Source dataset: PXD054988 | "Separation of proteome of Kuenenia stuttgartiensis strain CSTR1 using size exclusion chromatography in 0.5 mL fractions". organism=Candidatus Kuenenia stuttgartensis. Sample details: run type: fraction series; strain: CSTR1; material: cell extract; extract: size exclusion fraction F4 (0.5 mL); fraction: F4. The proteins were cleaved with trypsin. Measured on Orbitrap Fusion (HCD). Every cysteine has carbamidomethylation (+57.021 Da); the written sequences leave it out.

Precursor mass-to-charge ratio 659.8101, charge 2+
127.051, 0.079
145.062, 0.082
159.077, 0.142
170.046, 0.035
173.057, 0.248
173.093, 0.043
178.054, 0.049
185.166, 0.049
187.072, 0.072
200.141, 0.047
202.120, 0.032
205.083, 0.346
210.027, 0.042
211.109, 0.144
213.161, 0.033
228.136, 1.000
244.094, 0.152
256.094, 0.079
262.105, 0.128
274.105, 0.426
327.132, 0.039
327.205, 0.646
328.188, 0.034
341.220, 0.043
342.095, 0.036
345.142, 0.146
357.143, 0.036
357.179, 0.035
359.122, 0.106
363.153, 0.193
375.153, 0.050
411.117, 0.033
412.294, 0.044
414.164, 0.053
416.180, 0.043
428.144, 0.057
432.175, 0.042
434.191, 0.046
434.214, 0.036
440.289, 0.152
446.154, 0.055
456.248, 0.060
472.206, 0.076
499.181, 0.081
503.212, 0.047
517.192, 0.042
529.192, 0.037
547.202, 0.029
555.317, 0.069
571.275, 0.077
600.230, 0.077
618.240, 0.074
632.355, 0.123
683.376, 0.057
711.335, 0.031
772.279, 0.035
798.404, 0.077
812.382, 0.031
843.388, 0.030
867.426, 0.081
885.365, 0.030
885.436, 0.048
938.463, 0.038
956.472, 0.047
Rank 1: VQVIDQDSATGDA (99%)
Molecular formula: C53H87N15O24
Theoretical neutral mass: 1317.6048 Da
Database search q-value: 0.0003
Measured neutral mass: 1317.606 Da
Order taken from the database: V1-Q2, D12-A13
Assignments: 205.083 y2 +DA, 262.105 y3 +G, 363.153 y4 +T, 434.191 y5 +A, 228.136 b2 +VQ, 327.205 b3 +V, 440.289 b4 +I, 555.317 b5 +D, 683.376 b6 +Q, 798.404 b7 +D, 885.436 b8 +S, 956.472 b9 +A, 187.072 y2-H2O, 244.094 y3-H2O, 345.142 y4-H2O, 416.180 y5-H2O, 503.212 y6-H2O, 618.240 y7-H2O, 211.109 b2-NH3, 867.426 b8-H2O, 938.463 b9-H2O, 200.141 a2, 412.294 a4, 145.062 int. GD-CO, 159.077 int. SA, 173.057 int. GD, 173.093 int. AT, 185.166 int. VI-CO, 213.161 int. VI, 256.094 int. DSA-H2O, 274.105 int. DSA, 328.188 int. VID, 341.220 int. QVI, 357.179 int. IDQ, 359.122 int. DQD, 375.153 int. DSAT, 446.154 int. DQDS, 456.248 int. QVID, 472.206 int. IDQD